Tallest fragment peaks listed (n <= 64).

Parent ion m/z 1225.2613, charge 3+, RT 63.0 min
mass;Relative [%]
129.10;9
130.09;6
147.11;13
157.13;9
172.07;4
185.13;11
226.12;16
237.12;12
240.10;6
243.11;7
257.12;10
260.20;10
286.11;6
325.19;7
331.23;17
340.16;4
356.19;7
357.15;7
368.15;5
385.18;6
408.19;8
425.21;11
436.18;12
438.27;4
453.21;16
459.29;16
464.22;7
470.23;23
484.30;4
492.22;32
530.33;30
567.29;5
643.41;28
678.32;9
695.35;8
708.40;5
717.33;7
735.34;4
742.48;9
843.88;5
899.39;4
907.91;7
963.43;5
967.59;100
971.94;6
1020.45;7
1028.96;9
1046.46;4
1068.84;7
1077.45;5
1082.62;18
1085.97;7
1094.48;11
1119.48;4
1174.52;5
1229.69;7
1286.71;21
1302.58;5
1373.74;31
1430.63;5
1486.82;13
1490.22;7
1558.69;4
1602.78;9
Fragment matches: no ion series assigned
Candidate: unidentified

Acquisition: Conditions of this sample: organism: Brassica napus; material: rapeseed protein isolate; extract: alkaline extraction, acid precipitation, soluble at pH 7.2, ultrafiltration 3 kDa. The peptides come from proteins digested with trypsin. Spectra from Orbitrap Exploris 480, fragmentation method HCD.